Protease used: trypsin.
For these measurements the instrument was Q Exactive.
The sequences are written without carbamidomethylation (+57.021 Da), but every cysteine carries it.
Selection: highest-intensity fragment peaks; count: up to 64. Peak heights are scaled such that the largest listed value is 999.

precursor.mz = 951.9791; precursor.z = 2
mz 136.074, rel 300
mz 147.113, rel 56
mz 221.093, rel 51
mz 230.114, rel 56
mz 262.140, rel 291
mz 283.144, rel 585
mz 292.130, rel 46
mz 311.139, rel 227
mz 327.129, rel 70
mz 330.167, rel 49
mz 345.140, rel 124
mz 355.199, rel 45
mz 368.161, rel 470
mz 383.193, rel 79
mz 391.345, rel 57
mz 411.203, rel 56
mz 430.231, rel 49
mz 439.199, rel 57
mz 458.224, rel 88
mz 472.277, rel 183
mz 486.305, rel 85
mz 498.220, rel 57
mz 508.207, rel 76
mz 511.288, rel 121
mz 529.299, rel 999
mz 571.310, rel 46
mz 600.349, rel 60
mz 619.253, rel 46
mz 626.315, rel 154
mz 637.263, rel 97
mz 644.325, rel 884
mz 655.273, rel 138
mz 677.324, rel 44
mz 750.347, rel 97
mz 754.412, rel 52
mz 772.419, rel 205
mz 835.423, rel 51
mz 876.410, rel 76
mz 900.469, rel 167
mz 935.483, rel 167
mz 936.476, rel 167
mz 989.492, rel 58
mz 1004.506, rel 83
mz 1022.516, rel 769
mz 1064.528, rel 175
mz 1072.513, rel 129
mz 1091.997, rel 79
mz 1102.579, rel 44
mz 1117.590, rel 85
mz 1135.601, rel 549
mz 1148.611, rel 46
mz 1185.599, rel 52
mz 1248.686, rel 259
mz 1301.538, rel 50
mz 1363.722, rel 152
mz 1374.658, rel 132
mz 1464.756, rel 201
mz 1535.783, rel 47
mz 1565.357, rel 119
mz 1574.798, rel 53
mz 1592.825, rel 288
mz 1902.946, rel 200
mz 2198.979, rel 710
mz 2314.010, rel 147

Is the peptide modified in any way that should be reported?
Yes, modified as follows: deamidation on N12.

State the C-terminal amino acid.
Residue: lysine (K).

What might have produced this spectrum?
1) FYGATDIISYKN[+0.9840]GPIDK (confidence 99%)

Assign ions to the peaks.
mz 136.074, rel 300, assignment immonium Y
mz 147.113, rel 56, assignment y1
mz 221.093, rel 51, assignment int YG
mz 230.114, rel 56, assignment int GAT
mz 262.140, rel 291, assignment y2
mz 283.144, rel 585, assignment a2
mz 292.130, rel 46, assignment int YGA
mz 311.139, rel 227, assignment b2
mz 327.129, rel 70, assignment unknown
mz 330.167, rel 49, assignment int TDI
mz 345.140, rel 124, assignment int GATD
mz 355.199, rel 45, assignment unknown
mz 368.161, rel 470, assignment b3
mz 383.193, rel 79, assignment int N[+0.9840]GPI
mz 391.345, rel 57, assignment unknown
mz 411.203, rel 56, assignment a4
mz 430.231, rel 49, assignment unknown
mz 439.199, rel 57, assignment b4
mz 458.224, rel 88, assignment unknown
mz 472.277, rel 183, assignment y4
mz 486.305, rel 85, assignment unknown
mz 498.220, rel 57, assignment unknown
mz 508.207, rel 76, assignment unknown
mz 511.288, rel 121, assignment y5-H2O
mz 529.299, rel 999, assignment y5
mz 571.310, rel 46, assignment unknown
mz 600.349, rel 60, assignment unknown
mz 619.253, rel 46, assignment unknown
mz 626.315, rel 154, assignment y6-H2O
mz 637.263, rel 97, assignment b6-H2O
mz 644.325, rel 884, assignment y6
mz 655.273, rel 138, assignment b6
mz 677.324, rel 44, assignment unknown
mz 750.347, rel 97, assignment b7-H2O
mz 754.412, rel 52, assignment y7-H2O
mz 772.419, rel 205, assignment y7
mz 835.423, rel 51, assignment unknown
mz 876.410, rel 76, assignment unknown
mz 900.469, rel 167, assignment unknown
mz 935.483, rel 167, assignment y8
mz 936.476, rel 167, assignment unknown
mz 989.492, rel 58, assignment unknown
mz 1004.506, rel 83, assignment y9-H2O
mz 1022.516, rel 769, assignment y9
mz 1064.528, rel 175, assignment unknown
mz 1072.513, rel 129, assignment unknown
mz 1091.997, rel 79, assignment unknown
mz 1102.579, rel 44, assignment unknown
mz 1117.590, rel 85, assignment y10-H2O
mz 1135.601, rel 549, assignment y10
mz 1148.611, rel 46, assignment unknown
mz 1185.599, rel 52, assignment unknown
mz 1248.686, rel 259, assignment y11
mz 1301.538, rel 50, assignment unknown
mz 1363.722, rel 152, assignment y12
mz 1374.658, rel 132, assignment b12
mz 1464.756, rel 201, assignment y13
mz 1535.783, rel 47, assignment y14
mz 1565.357, rel 119, assignment unknown
mz 1574.798, rel 53, assignment y15-H2O
mz 1592.825, rel 288, assignment y15
mz 1902.946, rel 200, assignment parent
mz 2198.979, rel 710, assignment unknown
mz 2314.010, rel 147, assignment unknown